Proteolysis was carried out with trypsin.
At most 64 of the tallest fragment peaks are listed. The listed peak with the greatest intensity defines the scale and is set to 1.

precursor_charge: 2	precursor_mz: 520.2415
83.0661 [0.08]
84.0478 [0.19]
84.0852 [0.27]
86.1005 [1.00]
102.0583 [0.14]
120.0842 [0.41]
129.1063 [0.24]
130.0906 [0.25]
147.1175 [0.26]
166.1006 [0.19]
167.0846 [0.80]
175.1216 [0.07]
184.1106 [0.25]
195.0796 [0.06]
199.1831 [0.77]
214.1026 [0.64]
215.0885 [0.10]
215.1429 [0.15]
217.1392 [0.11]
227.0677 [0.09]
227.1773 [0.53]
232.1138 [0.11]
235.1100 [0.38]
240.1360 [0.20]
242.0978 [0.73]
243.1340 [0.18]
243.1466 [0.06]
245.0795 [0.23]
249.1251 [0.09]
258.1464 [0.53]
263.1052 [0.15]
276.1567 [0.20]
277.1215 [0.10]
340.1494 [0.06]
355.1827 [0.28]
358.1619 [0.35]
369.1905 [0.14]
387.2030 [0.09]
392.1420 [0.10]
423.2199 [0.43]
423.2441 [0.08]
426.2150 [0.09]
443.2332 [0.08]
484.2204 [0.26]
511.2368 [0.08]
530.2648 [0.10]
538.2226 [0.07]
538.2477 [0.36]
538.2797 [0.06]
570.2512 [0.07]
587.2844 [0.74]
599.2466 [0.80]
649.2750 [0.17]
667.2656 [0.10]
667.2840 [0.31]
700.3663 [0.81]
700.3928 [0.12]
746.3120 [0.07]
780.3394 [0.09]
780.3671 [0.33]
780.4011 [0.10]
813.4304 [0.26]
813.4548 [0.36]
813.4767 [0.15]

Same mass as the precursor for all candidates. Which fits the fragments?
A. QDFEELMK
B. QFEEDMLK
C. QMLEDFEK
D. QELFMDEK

C fits best.

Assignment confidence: 99%
Assigned peaks: y2 = 276.16, y3 = 423.22, y4 = 538.25, y5 = 667.28, y6 = 780.37, y2-H2O = 258.15, y5-H2O = 649.28, b2-H2O = 242.10, b3-H2O = 355.18, b4-H2O = 484.22, b5-H2O = 599.25, b6-H2O = 746.31, a2 = 232.11, parent-H2O 2+ = 511.24, internal EDF = 392.14